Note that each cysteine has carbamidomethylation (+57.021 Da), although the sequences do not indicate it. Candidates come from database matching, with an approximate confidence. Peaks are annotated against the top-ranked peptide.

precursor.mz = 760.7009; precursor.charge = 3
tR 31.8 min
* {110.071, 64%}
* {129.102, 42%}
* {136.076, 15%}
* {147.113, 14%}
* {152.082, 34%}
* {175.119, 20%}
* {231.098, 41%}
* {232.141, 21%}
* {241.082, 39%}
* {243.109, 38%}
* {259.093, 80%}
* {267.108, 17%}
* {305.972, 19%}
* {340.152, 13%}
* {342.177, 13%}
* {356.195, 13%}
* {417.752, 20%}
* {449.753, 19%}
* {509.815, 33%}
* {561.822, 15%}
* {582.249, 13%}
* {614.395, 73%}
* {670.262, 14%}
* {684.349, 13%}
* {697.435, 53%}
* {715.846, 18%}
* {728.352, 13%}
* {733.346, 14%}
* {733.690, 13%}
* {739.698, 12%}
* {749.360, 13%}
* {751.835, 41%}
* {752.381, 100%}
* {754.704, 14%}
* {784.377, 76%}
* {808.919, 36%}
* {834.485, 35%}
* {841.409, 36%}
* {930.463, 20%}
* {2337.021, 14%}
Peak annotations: [(175.12, "y(1)"), (232.14, "y(2)"), (614.40, "y(6)"), (449.75, "y(8)++"), (715.85, "y(12)++"), (784.38, "y(13)++"), (259.09, "b(2)"), (697.44, "y(7)-CH4SO"), (417.75, "y(8)-CH4SO++"), (752.38, "y(13)-CH4SO++"), (241.08, "b(2)-H2O"), (340.15, "b(3)-H2O"), (582.25, "b(5)-H2O"), (231.10, "a(2)"), (754.70, "p-H2O+++"), (243.11, "int. NQ"), (267.11, "int. HE"), (342.18, "int. VNQ"), (356.20, "int. NQI"), (110.07, "imm(H)")]
Best match: EEVNQIHEDCKHM[Oxidation]GLLVGR 90%
Modifications: oxidation on M13; Chemical formula: C94H154N30O32S2; Calculated monoisotopic mass: 2279.0787 Da; Error: +1.0 ppm; Backbone bonds with an ion: 7 of 18; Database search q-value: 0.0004; Protein match: Alanine--glyoxylate aminotransferase 2, mitochondrial (AGXT2, Q9BYV1); Position in protein: 455-473; Species: Homo sapiens; Observed mass: 2279.081 Da; Residues the ladder does not order: V3-I6, E8-K11, H12-M13, G14-V17

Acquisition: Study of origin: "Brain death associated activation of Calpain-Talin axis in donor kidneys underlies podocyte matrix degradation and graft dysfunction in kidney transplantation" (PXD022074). The sample originates from Homo sapiens. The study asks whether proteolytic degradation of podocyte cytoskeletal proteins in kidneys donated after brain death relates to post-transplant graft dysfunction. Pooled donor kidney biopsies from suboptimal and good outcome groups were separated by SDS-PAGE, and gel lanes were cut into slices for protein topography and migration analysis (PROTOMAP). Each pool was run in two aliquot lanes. The protease here was trypsin. The mass spectrometer used for acquisition was Q Exactive HF.